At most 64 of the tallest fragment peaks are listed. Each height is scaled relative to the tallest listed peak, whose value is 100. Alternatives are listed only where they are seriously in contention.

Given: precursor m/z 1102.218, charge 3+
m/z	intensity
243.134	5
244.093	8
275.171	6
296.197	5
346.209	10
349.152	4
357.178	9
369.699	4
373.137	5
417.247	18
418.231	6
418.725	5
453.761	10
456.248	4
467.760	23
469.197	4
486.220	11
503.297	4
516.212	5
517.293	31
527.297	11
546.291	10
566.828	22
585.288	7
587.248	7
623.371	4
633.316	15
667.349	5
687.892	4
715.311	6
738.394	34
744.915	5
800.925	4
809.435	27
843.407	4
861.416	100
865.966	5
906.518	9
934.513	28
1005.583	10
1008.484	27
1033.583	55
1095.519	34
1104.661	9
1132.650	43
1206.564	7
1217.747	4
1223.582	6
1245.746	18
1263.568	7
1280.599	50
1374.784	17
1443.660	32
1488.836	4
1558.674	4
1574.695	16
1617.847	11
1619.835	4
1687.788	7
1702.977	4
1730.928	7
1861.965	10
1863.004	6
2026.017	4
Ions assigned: 275.17 -> y2, 346.21 -> y3, 417.25 -> y4, 546.29 -> y5, 633.32 -> y6, 861.42 -> y8, 1008.48 -> y9, 1095.52 -> y10, 1223.58 -> y11, 1280.60 -> y12, 1443.66 -> y13, 1574.70 -> y14, 1687.79 -> y15, 527.30 -> b5, 738.39 -> b7, 369.70 -> b7 2+, 418.23 -> b8 2+, 934.51 -> b9, 467.76 -> b9 2+, 1033.58 -> b10, 517.29 -> b10 2+, 1132.65 -> b11, 566.83 -> b11 2+, 1245.75 -> b12, 623.37 -> b12 2+, 1374.78 -> b13, 687.89 -> b13 2+, 1488.84 -> b14, 744.92 -> b14 2+, 1617.85 -> b15, 809.44 -> b15 2+, 1730.93 -> b16, 843.41 -> y8-H2O, 1206.56 -> y11-NH3, 1263.57 -> y12-NH3, 800.93 -> b15-NH3 2+, 906.52 -> a9, 1005.58 -> a10, 1104.66 -> a11, 1217.75 -> a12, 243.13 -> int(LE), 244.09 -> int(EN), 296.20 -> int(PVV), 349.15 -> int(YGQ), 357.18 -> int(LEN), 373.14 -> int(ENE), 456.25 -> int(VLEN), 486.22 -> int(LENE), 516.21 -> int(PMSEA), 587.25 -> int(PMSEAA)
Interpretation: AAIRDPNPVVVLENELMYGQSFPMSEAAQK (0.99)
Mods: none
Calculated monoisotopic mass: 3303.6268 Da
Cleavages seen: 22 of 29
Observed mass: 3303.632 Da

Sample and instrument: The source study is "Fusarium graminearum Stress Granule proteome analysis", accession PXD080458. Species of origin: Fusarium graminearum. The sample: extract: stress granule-enriched fraction. Proteolytic enzyme: trypsin. Measured on Q Exactive.